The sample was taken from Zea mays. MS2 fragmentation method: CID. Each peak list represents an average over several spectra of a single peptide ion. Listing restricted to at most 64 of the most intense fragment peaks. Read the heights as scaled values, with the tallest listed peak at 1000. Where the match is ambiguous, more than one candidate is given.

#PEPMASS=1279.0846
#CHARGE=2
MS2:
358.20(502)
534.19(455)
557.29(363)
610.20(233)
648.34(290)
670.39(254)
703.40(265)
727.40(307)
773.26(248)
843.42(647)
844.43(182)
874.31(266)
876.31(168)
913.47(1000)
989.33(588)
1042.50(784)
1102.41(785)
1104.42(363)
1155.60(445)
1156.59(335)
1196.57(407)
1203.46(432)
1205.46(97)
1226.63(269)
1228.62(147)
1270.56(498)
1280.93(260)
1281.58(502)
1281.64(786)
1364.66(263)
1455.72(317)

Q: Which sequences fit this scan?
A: {"TMDMMYTDITQALEAN[Deamidated]GIQANPK": "99%"}

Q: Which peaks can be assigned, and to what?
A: y3 (358.20); y5 (557.29); b5 (610.20); y6 (670.39); y7 (727.40); b6 (773.26); b7 (874.31); y9 (913.47); b8 (989.33); y10 (1042.50); b9 (1102.41); y11 (1155.60); y11 13C (1156.59); b10 (1203.46); y12 (1226.63); parent-NH3^2+ (1270.56); y14 (1455.72)

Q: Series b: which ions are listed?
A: b5, b6, b7, b8, b9 and b10.

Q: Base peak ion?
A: The peak at m/z 913.47 is the ion y9, which here means the last 9 residues (ANGIQANPK), charge 1+.

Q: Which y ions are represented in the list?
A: y3, y5, y6, y7, y9, y10, y11, y12 and y14.